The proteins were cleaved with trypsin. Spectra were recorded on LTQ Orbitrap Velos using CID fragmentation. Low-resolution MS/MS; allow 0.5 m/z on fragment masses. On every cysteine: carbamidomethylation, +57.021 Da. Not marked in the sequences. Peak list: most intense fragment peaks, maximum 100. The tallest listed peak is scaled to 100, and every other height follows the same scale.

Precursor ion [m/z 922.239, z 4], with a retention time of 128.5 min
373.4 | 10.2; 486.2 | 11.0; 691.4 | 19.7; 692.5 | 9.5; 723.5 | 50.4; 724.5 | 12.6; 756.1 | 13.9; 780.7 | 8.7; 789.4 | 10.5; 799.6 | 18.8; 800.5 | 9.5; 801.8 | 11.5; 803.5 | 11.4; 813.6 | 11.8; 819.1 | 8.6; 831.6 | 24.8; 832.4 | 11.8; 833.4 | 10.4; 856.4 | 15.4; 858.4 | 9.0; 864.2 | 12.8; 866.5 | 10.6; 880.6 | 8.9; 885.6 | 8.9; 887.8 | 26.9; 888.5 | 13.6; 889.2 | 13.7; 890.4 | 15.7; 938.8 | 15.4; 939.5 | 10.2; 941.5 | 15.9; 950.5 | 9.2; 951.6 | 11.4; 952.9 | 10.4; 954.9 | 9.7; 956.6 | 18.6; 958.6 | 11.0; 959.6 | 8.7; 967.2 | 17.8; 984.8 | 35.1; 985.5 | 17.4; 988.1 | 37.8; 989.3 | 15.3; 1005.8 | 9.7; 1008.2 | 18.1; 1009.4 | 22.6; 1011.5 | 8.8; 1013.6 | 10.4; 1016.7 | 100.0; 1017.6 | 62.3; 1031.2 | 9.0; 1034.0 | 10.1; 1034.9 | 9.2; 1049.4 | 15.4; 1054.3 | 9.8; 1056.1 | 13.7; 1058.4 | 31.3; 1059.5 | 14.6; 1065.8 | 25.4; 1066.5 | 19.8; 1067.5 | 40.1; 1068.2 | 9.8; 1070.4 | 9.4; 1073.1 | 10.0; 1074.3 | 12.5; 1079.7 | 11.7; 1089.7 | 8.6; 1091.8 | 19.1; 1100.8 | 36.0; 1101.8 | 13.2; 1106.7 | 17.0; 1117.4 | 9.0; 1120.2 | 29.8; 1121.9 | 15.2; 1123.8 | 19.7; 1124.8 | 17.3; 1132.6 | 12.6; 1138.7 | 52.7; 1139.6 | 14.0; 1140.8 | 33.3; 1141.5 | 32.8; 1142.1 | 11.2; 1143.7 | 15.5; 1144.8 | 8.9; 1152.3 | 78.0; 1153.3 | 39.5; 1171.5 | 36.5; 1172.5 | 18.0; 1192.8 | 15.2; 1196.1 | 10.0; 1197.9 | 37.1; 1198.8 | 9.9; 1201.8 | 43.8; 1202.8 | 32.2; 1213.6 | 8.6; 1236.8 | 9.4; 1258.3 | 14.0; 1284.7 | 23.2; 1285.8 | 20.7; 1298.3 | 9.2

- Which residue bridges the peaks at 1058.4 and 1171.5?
  That is a gap of 113.1, so it matches leucine or isoleucine (L/I) (residue mass 113.1).

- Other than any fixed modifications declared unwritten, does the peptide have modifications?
  Yes. Modification(s): oxidation on M29.

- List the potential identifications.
  CIIVEEGKEILVGDVGVTITDPFKHFVGM[Oxidation]LPEK
How sure: near certain, 99%

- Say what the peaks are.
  {"1016.7": "y_18²⁺", "1152.3": "y_21²⁺", "1138.7": "y_31³⁺", "723.5": "y_12²⁺", "1201.8": "y_22²⁺ or y_10", "1067.5": "y_29³⁺ or b_29³⁺", "988.1": "y_17²⁺", "1171.5": "b_10", "1100.8": "y_30³⁺", "1058.4": "b_9", "1284.7": "b_11", "1285.8": "b_11 M+1", "1123.8": "y_20²⁺", "956.6": "b_18²⁺", "1172.5": "b_10 M+1", "856.4": "b_16²⁺", "1059.5": "b_9 M+1", "1258.3": "y_23²⁺", "486.2": "y_4 or b_4", "789.4": "y_7"}

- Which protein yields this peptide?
  Destrin (DSTN, P60981), residues 46 to 78.